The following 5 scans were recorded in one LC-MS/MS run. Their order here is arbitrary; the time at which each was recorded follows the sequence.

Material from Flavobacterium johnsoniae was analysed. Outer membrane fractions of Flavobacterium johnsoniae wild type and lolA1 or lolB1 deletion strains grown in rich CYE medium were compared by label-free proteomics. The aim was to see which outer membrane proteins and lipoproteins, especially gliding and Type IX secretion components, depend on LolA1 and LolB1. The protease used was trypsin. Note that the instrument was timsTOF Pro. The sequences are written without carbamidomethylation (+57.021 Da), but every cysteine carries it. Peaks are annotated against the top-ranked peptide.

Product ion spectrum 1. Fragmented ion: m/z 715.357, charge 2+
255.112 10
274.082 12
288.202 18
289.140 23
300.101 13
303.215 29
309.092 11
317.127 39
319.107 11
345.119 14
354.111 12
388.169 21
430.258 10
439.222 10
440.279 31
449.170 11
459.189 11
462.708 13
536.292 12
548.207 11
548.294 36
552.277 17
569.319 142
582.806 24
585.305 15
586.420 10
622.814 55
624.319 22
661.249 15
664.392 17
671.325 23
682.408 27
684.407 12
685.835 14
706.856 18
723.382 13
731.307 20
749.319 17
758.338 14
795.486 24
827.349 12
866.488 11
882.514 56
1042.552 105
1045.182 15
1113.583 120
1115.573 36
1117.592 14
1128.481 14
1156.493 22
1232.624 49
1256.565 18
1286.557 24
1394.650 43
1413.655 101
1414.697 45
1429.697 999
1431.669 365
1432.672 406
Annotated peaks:
- 303.215: y2
- 440.279: y3
- 569.319: y4
- 682.408: y5
- 795.486: y6
- 882.514: y7
- 1042.552: y8
- 1113.583: y9
- 622.814: y10^2
- 317.127: b3
- 388.169: b4
- 664.392: y5-H2O
- 548.294: y9-H2O^2
- 671.325: y11-NH3^2
- 300.101: b3-NH3
- 706.856: prec-NH3^2
- 319.107: ACS internal
ID: ANMACSLIEHKR
Match probability: 0.99
Elution time: 19.5 minutes

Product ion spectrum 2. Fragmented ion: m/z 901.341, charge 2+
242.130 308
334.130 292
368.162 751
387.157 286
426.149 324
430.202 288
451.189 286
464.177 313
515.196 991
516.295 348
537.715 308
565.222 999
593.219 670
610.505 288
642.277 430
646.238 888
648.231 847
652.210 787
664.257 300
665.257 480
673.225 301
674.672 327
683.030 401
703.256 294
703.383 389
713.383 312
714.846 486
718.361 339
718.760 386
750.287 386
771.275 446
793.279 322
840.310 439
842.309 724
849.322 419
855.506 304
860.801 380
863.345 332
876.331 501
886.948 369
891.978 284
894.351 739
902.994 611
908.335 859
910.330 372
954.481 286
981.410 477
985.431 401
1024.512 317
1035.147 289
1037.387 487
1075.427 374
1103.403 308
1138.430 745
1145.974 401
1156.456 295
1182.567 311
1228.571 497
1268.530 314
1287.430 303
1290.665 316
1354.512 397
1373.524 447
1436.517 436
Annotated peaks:
- 368.162: y2
- 515.196: y3
- 646.238: y4
- 908.335: y6
- 1037.387: y7
- 1138.430: y8
- 593.219: b5
- 664.257: b6
- 894.351: b8
- 1156.456: b10
- 1354.512: y10-H2O
- 876.331: b8-H2O
- 464.177: NDYA internal
ID: AENDYATEDFMM[Oxidation]WY
Match probability: 0.95
Elution time: 52.8 minutes

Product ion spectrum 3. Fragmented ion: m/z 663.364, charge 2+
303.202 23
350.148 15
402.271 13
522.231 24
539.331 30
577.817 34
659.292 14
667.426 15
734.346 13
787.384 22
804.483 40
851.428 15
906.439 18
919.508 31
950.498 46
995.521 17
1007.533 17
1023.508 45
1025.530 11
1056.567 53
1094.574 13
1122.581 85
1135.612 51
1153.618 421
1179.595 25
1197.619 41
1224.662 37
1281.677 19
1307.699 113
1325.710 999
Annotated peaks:
- 303.202: y3
- 402.271: y4
- 539.331: y5
- 667.426: y6
- 804.483: y7
- 919.508: y8
- 1056.567: y9
- 1153.618: y10
- 1224.662: y11
- 522.231: b5
- 659.292: b6
- 787.384: b7
- 1023.508: b9
- 1122.581: b10
- 1179.595: b11
- 1135.612: y10-H2O
- 906.439: b8-H2O
- 995.521: a9
- 1325.710: prec
- 350.148: PHD internal
ID: TAPHDHKHVVGK
Match probability: 0.99
Elution time: 9.3 minutes

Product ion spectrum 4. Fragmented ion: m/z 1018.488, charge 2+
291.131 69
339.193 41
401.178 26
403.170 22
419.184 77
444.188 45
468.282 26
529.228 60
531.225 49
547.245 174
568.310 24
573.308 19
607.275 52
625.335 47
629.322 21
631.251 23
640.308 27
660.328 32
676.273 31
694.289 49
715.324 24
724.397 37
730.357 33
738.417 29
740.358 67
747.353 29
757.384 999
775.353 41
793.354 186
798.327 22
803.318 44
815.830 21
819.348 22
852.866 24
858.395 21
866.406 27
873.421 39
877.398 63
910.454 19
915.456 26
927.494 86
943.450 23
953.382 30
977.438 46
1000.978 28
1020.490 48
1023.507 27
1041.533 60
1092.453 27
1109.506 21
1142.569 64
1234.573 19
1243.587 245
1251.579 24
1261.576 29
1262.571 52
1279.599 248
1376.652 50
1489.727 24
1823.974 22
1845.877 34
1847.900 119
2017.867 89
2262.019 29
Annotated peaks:
- 291.131: y3
- 419.184: y4
- 547.245: y5
- 660.328: y6
- 757.384: y7
- 927.494: y9
- 1041.533: y10
- 1142.569: y11
- 444.188: b4
- 531.225: b5
- 694.289: b6
- 793.354: b7
- 1109.506: b10
- 1279.599: b12
- 1376.652: b13
- 1489.727: b14
- 401.178: y4-H2O
- 529.228: y5-H2O
- 740.358: y7-NH3
- 910.454: y9-NH3
- 1023.507: y10-H2O
- 676.273: b6-H2O
- 775.353: b7-H2O
- 977.438: b9-H2O
- 1092.453: b10-NH3
- 1261.576: b12-H2O
- 1262.571: b12-NH3
- 568.310: PIQQT internal
- 625.335: PIQQTG internal
ID: WAADSYVTTNGLPIQQTGN
Match probability: 0.99
Elution time: 42.3 minutes

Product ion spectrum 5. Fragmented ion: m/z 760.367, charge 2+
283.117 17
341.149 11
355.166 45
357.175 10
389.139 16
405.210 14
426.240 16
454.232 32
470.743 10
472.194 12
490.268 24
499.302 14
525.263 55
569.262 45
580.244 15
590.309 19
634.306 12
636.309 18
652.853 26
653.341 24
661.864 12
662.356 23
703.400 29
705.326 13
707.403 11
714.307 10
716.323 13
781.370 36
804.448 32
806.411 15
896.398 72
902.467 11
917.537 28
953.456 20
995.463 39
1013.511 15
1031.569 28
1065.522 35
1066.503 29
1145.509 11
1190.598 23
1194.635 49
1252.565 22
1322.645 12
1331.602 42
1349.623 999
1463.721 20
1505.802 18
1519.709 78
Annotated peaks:
- 634.306: y6
- 781.370: y7
- 896.398: y8
- 995.463: y9
- 1066.503: y10
- 1252.565: y12
- 1349.623: y13
- 454.232: b5
- 525.263: b6
- 1331.602: y13-H2O
- 357.175: GEAV internal
ID: GLPGEAVDFTEAADK
Match probability: 0.99
Elution time: 35.7 minutes